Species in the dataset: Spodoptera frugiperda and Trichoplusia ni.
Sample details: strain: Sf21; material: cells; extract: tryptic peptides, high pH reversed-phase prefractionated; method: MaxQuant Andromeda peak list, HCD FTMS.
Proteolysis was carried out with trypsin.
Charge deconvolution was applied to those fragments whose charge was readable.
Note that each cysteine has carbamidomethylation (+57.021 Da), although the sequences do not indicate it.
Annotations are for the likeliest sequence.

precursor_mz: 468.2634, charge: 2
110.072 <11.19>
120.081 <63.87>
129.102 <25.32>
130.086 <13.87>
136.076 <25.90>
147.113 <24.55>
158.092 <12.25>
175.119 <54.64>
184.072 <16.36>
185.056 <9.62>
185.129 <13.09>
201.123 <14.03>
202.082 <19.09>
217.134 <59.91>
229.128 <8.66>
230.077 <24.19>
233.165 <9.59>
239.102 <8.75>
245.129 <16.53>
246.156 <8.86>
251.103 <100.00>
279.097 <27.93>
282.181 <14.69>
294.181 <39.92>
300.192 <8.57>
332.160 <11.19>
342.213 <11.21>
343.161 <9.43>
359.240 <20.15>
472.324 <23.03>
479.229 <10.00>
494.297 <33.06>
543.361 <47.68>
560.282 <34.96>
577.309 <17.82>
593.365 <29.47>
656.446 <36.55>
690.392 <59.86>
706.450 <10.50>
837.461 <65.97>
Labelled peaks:
| m/z | ion |
|---|---|
| 120.081 | imm. F |
| 129.102 | y(1)-H2O |
| 130.086 | y(1)-NH3 |
| 147.113 | y(1) |
| 202.082 | a(2) |
| 230.077 | b(2) |
| 282.181 | LVS-H2O internal |
| 294.181 | y(2) |
| 300.192 | LVS internal |
| 343.161 | b(3) |
| 494.297 | y(4) |
| 593.365 | y(5) |
| 706.450 | y(6) |
Peptide call: NDLVSLFK
Confidence: 99%
Close rivals: none close
Modifications: none
Molecular formula: C43H70N10O13
Calculated mass: 934.5124 Da
Explained intensity: 30%